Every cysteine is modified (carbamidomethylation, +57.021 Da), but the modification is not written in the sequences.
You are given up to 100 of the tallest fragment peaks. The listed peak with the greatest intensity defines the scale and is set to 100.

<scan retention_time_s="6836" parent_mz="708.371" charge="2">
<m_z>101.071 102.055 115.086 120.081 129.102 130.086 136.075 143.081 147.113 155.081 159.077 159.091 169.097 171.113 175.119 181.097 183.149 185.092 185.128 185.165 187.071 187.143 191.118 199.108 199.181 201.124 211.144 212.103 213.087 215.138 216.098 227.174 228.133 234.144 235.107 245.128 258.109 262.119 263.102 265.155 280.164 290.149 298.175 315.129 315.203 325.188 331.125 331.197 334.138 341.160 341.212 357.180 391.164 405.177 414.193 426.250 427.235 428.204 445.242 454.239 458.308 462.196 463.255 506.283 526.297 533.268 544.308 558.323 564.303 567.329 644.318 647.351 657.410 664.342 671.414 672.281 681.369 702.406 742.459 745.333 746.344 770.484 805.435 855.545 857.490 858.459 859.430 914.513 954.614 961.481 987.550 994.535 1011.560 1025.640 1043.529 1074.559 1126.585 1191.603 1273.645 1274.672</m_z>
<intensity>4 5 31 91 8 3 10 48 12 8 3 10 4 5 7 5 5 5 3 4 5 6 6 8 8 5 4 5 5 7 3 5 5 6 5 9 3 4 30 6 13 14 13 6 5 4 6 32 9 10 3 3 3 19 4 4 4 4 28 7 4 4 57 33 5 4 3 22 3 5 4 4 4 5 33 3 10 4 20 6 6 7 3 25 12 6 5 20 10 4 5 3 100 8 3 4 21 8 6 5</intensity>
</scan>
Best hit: AAFDPGWILNPSK (prob. 50%) or AAFDPGWLLNPSK (prob. 50%)
The sequence fits with Ile and with Leu.
Precursor neutral mass: 1414.727 Da
Ions assigned (top candidate):
- 115.086: a2
- 120.081: Imm-F
- 129.102: y1-H2O
- 130.086: y1-NH3
- 143.081: b2
- 147.113: y1
- 155.081: int(PG)
- 159.091: Imm-W
- 185.092: int(PS)
- 199.181: int(IL-CO)
- 212.103: int(NP)
- 213.087: int(DP)
- 227.174: int(IL)
- 228.133: int(LN)
- 234.144: y2
- 235.107: int(FD-CO)
- 263.102: int(FD)
- 290.149: b3
- 325.188: int(LNP)
- 331.197: y3
- 334.138: int(AFD)
- 341.160: int(PGW)
- 405.177: b4
- 427.235: y4-H2O
- 445.242: y4
- 506.283: y9++
- 558.323: y5
- 567.329: int(PGWIL)
- 664.342: y12-NH3++
- 671.414: y6
- 681.369: int(PGWILN)
- 745.333: b7
- 857.490: y7
- 914.513: y8
- 994.535: y9-NH3
- 1011.560: y9
- 1126.585: y10
- 1273.645: y11

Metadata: The protein sample was treated with trypsin for digestion. How were the spectra acquired? On Orbitrap Exploris 480, using HCD.